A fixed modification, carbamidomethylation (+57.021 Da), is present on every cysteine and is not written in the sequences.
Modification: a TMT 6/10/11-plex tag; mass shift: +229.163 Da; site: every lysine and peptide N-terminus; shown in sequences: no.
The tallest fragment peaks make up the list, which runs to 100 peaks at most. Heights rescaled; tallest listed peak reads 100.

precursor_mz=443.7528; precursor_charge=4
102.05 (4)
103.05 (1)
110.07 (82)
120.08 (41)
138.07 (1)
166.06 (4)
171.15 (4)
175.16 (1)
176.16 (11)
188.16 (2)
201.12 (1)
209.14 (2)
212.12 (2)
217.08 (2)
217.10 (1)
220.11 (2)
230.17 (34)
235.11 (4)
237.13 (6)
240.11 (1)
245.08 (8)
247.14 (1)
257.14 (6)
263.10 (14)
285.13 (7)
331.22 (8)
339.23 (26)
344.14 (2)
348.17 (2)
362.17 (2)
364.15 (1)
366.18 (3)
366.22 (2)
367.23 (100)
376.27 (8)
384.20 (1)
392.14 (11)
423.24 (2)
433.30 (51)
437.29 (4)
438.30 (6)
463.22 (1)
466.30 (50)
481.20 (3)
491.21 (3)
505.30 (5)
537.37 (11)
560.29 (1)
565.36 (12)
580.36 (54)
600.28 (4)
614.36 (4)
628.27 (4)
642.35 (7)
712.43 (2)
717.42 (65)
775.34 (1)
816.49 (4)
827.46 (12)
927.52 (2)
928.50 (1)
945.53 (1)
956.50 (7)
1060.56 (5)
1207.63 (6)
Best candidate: HVVFDEVHFGK
Certainty: near certain
PTMs: only the fixed ones; Molecular formula: C78[13C]8H128N18[15N]2O20; Share of listed intensity explained: 90%; Cleavages seen: 10 of 10; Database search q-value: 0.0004; Organism: Nematostella vectensis; Order not fixed by the main ion series: none
Matched peaks:
b1: 367.23
immonium H: 110.07
y4: 717.42
y3: 580.36
y2: 433.30
b2: 466.30
immonium F: 120.08
cleaved tag: 230.17
a1: 339.23
internal FD: 263.10
b3: 565.36
b5: 827.46
a3: 537.37
internal FDE: 392.14
internal DE: 245.08
y1: 376.27
internal HF: 285.13
b6: 956.50
internal VH: 237.13
a2: 438.30
y8: 1207.63
internal HF-CO: 257.14
y7: 1060.56
y5: 816.49
immonium E: 102.05
internal FD-CO: 235.11
internal VFDE: 491.21
internal EVH: 366.18
internal DEVH: 481.20
internal VFD: 362.17
y6-H2O: 927.52
internal VH-CO: 209.14
b4: 712.43
internal DEV: 344.14
internal EVH-H2O: 348.17
internal DE-CO: 217.08
y6: 945.53
internal VHF: 384.20
internal VF: 247.14
y6-NH3: 928.50

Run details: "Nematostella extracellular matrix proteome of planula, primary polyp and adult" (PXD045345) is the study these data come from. Species sampled: Nematostella vectensis. Sample conditions: material: decellularized mesoglea (extracellular matrix). Cleaved with trypsin. The instrument used was Q Exactive.